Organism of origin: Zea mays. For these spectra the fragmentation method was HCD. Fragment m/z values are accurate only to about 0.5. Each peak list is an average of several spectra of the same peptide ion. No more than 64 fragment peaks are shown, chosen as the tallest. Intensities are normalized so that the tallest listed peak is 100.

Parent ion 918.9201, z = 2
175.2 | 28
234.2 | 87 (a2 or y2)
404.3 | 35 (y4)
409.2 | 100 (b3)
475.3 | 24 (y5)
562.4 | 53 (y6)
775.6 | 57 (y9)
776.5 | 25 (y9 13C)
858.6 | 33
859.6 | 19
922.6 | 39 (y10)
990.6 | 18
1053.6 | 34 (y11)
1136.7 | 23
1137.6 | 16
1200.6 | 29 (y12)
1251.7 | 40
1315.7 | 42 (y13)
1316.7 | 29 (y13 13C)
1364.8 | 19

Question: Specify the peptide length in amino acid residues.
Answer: Length: 17 residues.

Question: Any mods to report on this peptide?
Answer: Yes. To be listed: oxidation on M3 and oxidation on M8.

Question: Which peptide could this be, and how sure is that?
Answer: NFM(+15.99)IDFMM(+15.99)GGVSAAVSK, probability 90%; else NFM(+15.99)IDFM(+15.99)MGGVSAAVSK, probability 10%
Positional isomers that this scan does not fully resolve.

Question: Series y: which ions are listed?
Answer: y4, y5, y6, y9, y10, y11, y12 and y13.

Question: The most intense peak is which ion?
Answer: The peak at m/z 409.2 is the ion b3, which here means the first 3 residues (NFM), charge 1+.

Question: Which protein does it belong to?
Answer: ADP,ATP carrier protein 1, mitochondrial (ANT1, P04709), residues 86 to 102; number of other genes with the same peptide: 1.